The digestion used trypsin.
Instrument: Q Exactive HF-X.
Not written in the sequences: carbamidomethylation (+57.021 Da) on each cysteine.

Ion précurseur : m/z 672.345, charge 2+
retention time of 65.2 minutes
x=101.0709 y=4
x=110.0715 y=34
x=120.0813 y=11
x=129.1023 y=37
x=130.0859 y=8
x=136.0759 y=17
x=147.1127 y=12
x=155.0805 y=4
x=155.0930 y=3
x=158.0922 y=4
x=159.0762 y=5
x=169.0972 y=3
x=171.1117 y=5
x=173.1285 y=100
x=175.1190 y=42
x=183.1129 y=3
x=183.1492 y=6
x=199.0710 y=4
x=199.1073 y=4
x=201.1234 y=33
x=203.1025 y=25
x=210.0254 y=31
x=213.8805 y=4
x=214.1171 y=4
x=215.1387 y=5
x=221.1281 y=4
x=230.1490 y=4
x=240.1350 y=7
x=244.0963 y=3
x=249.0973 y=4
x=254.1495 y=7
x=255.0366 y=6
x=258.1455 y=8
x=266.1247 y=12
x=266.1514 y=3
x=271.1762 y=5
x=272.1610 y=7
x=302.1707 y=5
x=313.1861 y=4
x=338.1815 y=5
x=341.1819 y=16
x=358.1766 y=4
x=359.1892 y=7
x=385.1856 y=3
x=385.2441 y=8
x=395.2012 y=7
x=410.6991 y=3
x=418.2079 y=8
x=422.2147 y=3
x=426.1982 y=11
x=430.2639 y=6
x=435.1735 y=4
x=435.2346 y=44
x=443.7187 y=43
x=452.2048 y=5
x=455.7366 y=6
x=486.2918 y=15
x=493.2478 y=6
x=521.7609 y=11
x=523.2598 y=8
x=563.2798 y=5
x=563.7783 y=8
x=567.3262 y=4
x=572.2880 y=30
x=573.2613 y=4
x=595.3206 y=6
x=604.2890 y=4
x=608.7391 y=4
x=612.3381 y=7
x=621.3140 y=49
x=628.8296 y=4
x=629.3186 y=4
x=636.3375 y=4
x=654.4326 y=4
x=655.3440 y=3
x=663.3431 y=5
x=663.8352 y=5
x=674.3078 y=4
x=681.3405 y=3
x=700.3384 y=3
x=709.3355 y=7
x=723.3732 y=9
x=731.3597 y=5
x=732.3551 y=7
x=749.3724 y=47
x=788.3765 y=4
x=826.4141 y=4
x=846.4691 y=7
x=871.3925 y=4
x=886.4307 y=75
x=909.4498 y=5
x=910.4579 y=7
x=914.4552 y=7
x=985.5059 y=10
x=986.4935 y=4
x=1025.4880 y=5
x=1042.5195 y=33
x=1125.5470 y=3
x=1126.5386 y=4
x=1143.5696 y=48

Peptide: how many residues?
Length: 11 residues.

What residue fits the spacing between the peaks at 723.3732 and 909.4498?
Here the gap is 186.0766, a match for tryptophan (W) with its residue mass of 186.0793.

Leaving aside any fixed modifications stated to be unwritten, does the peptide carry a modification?
No, none to report.

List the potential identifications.
1. SITGVHQWPYR (almost certain)

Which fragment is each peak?
imm. Q: 101.0709
imm. H: 110.0715
imm. Y: 136.0759
y1-NH3: 158.0922
int(TG): 159.0762
a2: 173.1285
y1: 175.1190
b2-H2O: 183.1129
b2: 201.1234
int(IT): 215.1387
int(TGV-H2O): 240.1350
int(ITG-H2O): 254.1495
int(TGV): 258.1455
int(HQ): 266.1247
int(ITG): 272.1610
b3: 302.1707
y2: 338.1815
b4-H2O: 341.1819
b4: 359.1892
int(TGVH): 395.2012
y3-NH3: 418.2079
int(GVHQ): 422.2147
y3: 435.2346
y6++: 443.7187
int(HQW): 452.2048
y7++: 493.2478
y8++: 521.7609
y9-H2O++: 563.2798
y9-NH3++: 563.7783
a6: 567.3262
y9++: 572.2880
b6: 595.3206
y4-NH3: 604.2890
y4: 621.3140
y10++: 628.8296
p-H2O++: 663.3431
p-NH3++: 663.8352
b7: 723.3732
y5: 749.3724
y6: 886.4307
b8: 909.4498
y7: 985.5059
y8-NH3: 1025.4880
y8: 1042.5195
y9-NH3: 1126.5386
y9: 1143.5696